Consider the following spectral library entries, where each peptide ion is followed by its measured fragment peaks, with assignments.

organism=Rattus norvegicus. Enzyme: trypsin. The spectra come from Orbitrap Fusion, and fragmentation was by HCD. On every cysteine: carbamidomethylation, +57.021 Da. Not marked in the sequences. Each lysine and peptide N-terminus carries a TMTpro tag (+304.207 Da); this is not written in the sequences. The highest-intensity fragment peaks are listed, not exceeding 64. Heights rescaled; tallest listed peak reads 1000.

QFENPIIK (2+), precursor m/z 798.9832
(120.081 : 43) "F immonium"
(173.149 : 34)
(173.500 : 186)
(175.119 : 48)
(179.170 : 33)
(183.149 : 64) "int(PI-CO)"
(211.144 : 68) "int(PI)"
(230.170 : 416)
(232.177 : 79)
(233.180 : 154)
(248.194 : 66)
(305.214 : 329) "cleaved tag"
(322.241 : 71)
(323.225 : 38)
(325.187 : 80) "int(NPI)"
(388.288 : 84)
(391.161 : 42) "int(FEN)"
(405.278 : 203) "a1+"
(420.242 : 51)
(433.273 : 761) "b1+"
(450.317 : 40)
(451.320 : 1000) "y1+"
(452.283 : 66)
(465.789 : 54)
(494.266 : 68)
(529.812 : 47)
(545.378 : 36)
(552.346 : 153) "a2+"
(564.404 : 523) "y2+"
(580.341 : 288) "b2+"
(587.324 : 35)
(616.301 : 76)
(617.416 : 34)
(619.422 : 57)
(637.398 : 71)
(677.488 : 51) "y3+"
(681.389 : 105) "a3+"
(709.383 : 464) "b3+"
(736.379 : 49)
(774.540 : 726) "y4+"
(778.404 : 60)
(790.471 : 43) "precursor-NH3++"
(795.431 : 146) "a4+"
(806.401 : 45) "b4-NH3+"
(823.426 : 810) "b4+"
(833.519 : 32)
(835.446 : 46)
(888.583 : 126) "y5+"
(920.479 : 166) "b5+"
(930.573 : 31)
(1005.567 : 129) "a6+"
(1016.535 : 49) "b6-NH3+"
(1017.625 : 46) "y6+"
(1033.563 : 292) "b6+"
(1118.652 : 39) "a7+"
(1146.648 : 143) "b7+"
(1164.693 : 72) "y7+"
(1292.754 : 39)
(1424.819 : 41)
(1435.823 : 53)
(1436.822 : 135)
(1439.836 : 118)
(1440.837 : 138)
(1441.840 : 164)
Estimated probability: 0.99

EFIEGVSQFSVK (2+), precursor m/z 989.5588
(173.150 : 31)
(173.497 : 140)
(173.502 : 267)
(216.098 : 66) "int(SQ)"
(230.170 : 388)
(232.177 : 99)
(233.180 : 114)
(248.194 : 44)
(305.214 : 260) "cleaved tag"
(355.161 : 32)
(388.287 : 44)
(406.262 : 228) "a1+"
(432.187 : 46)
(433.253 : 54)
(434.257 : 928) "b1+"
(450.317 : 37)
(451.320 : 1000) "y1+"
(490.273 : 45)
(550.388 : 342) "y2+"
(553.330 : 221) "a2+"
(581.325 : 718) "b2+"
(619.409 : 39) "y3-H2O+"
(624.354 : 32)
(637.420 : 599) "y3+"
(655.923 : 35)
(666.414 : 212) "a3+"
(672.339 : 32)
(694.409 : 491) "b3+"
(784.488 : 327) "y4+"
(795.458 : 82) "a4+"
(823.451 : 580) "b4+"
(840.438 : 38)
(844.466 : 33)
(880.472 : 493) "b5+"
(895.520 : 69) "y5-NH3+"
(912.545 : 112) "y5+"
(912.592 : 32)
(951.546 : 162) "a6+"
(979.540 : 430) "b6+"
(999.577 : 366) "y6+"
(1007.669 : 34)
(1024.612 : 33)
(1048.558 : 50) "b7-H2O+"
(1066.572 : 127) "b7+"
(1083.600 : 79)
(1155.667 : 231) "y8+"
(1166.642 : 40) "a8+"
(1176.620 : 72) "b8-H2O+"
(1194.629 : 166) "b8+"
(1258.623 : 32)
(1266.704 : 47) "y9-H2O+"
(1282.409 : 34)
(1284.712 : 140) "y9+"
(1313.703 : 42) "a9+"
(1341.699 : 95) "b9+"
(1397.795 : 48) "y10+"
(1410.720 : 56) "b10-H2O+"
(1428.726 : 54) "b10+"
(1510.798 : 38)
(1804.967 : 36)
(1816.973 : 43)
(1817.975 : 96)
(1820.991 : 73)
(1822.992 : 151)
Estimated probability: 0.99

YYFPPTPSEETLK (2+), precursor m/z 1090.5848
(136.076 : 38) "Y immonium"
(138.055 : 62)
(173.149 : 45)
(173.500 : 426)
(175.119 : 171)
(195.113 : 37) "int(PP)"
(230.170 : 271)
(232.177 : 59)
(233.180 : 72)
(248.194 : 40)
(288.203 : 180)
(296.160 : 105) "int(PPT)"
(305.214 : 336) "cleaved tag"
(348.256 : 43)
(388.288 : 65)
(392.246 : 41)
(404.283 : 67)
(418.298 : 42)
(440.283 : 372) "a1+"
(442.273 : 62)
(443.176 : 52) "int(PSEE)"
(451.319 : 564) "y1+"
(468.277 : 1000) "b1+"
(491.314 : 69)
(518.325 : 36)
(548.285 : 91)
(554.315 : 45) "y7++"
(564.403 : 183) "y2+"
(603.345 : 282) "a2+"
(609.287 : 59) "int(PPTPSE)"
(631.341 : 985) "b2+"
(639.297 : 40)
(665.451 : 163) "y3+"
(701.890 : 266) "y10++"
(736.401 : 59)
(738.330 : 45)
(750.414 : 533) "a3+"
(758.444 : 41)
(777.410 : 38)
(778.409 : 881) "b3+"
(790.435 : 35)
(794.493 : 101) "y4+"
(821.366 : 42)
(839.378 : 53)
(902.464 : 166)
(902.798 : 219)
(903.133 : 121)
(923.535 : 59) "y5+"
(924.467 : 44)
(952.459 : 42)
(1010.564 : 45) "y6+"
(1016.605 : 68)
(1020.462 : 53)
(1107.620 : 381) "y7+"
(1113.622 : 49)
(1208.666 : 45) "y8+"
(1242.639 : 82)
(1245.650 : 63)
(1247.654 : 68)
(1273.121 : 52)
(1275.131 : 62)
(1305.721 : 114) "y9+"
(1402.773 : 550) "y10+"
(1549.842 : 40) "y11+"
Estimated probability: 0.90

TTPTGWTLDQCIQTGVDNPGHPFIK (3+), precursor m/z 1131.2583
(159.091 : 92) "W immonium"
(167.093 : 40)
(173.498 : 48)
(173.502 : 29)
(187.144 : 39)
(212.103 : 42) "int(NP)"
(217.133 : 37) "int(PF-CO)"
(230.170 : 104)
(233.180 : 34)
(235.119 : 39) "int(HP)"
(244.093 : 44) "int(DQ)"
(245.128 : 44) "int(PF)"
(246.127 : 45)
(264.145 : 84)
(292.140 : 137) "int(PGH)"
(305.214 : 89) "cleaved tag"
(313.114 : 46)
(330.166 : 63) "int(TLD)"
(357.177 : 30) "int(LDQ)"
(362.236 : 35)
(378.189 : 37)
(378.267 : 34) "a1+"
(388.288 : 37)
(402.180 : 37) "int(QCI)"
(404.124 : 36) "int(DQC)"
(404.766 : 36) "y4++"
(406.262 : 208) "b1+"
(414.213 : 30)
(426.198 : 34) "int(VDNP)"
(451.320 : 442) "y1+"
(463.283 : 62)
(464.290 : 83)
(479.315 : 41) "a2+"
(489.299 : 64) "b2-H2O+"
(507.310 : 376) "b2+"
(516.277 : 35)
(525.283 : 56)
(550.333 : 83) "y7++"
(564.404 : 180) "y2+"
(572.820 : 31)
(573.321 : 41)
(607.355 : 32) "y8++"
(653.408 : 38)
(705.410 : 108) "b4+"
(711.472 : 104) "y3+"
(762.432 : 169) "b5+"
(771.367 : 32)
(783.383 : 30)
(783.884 : 47)
(807.523 : 39)
(808.525 : 1000) "y4+"
(902.491 : 31)
(920.515 : 63) "a6+"
(928.576 : 30)
(945.584 : 35) "y5+"
(948.512 : 150) "b6+"
(1031.548 : 36) "b7-H2O+"
(1049.559 : 119) "b7+"
(1099.659 : 123) "y7+"
(1162.644 : 48) "b8+"
(1277.670 : 86) "b9+"
(1405.730 : 32) "b10+"
(1406.732 : 34) "b10+ isotope"
(1566.757 : 30)
Estimated probability: 0.99